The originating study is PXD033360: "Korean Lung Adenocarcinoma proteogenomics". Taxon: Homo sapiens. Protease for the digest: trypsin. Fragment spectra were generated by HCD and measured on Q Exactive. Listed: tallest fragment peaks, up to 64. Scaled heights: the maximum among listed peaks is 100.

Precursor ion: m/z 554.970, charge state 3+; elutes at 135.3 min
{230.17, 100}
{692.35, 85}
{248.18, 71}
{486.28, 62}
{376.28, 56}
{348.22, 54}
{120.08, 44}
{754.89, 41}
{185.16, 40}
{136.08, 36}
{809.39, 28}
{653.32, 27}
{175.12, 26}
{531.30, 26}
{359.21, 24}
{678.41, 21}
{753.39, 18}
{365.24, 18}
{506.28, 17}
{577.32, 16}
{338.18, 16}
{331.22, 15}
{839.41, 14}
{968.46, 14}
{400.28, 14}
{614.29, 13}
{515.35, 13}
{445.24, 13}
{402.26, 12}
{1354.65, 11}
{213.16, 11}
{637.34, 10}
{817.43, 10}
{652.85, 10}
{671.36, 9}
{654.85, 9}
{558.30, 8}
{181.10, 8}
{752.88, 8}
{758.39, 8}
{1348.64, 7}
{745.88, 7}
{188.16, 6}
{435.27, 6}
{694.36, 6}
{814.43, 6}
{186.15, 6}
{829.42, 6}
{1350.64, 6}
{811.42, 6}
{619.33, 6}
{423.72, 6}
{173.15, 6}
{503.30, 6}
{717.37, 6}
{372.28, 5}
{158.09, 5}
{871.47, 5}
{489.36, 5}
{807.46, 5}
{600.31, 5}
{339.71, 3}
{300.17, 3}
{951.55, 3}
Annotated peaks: 376.28 (y1) | 348.22 (y3²⁺) | 486.28 (y5²⁺) | 652.85 (y8²⁺) | 359.21 (b1) | 506.28 (b2) | 577.32 (b3) | 692.35 (b4) | 839.41 (b5) | 968.46 (b6) | 515.35 (y2-NH3) | 678.41 (y3-NH3) | 339.71 (y3-NH3²⁺) | 807.46 (y4-NH3) | 331.22 (a1) | 811.42 (a5) | 120.08 (Imm-F) | 136.08 (Imm-Y) | 230.17 (tag ion)
Peptide call: [TMT6plex]-EFADFEYRK[TMT6plex]
Confidence: 99%
Monoisotopic mass: 1661.8819 Da | Cleavages seen: 7 of 8 | Protein match: Protein LSM14 homolog A (LSM14A, Q8ND56) | Residues: 449-457 | Species: Homo sapiens | Observed mass: 1661.888 Da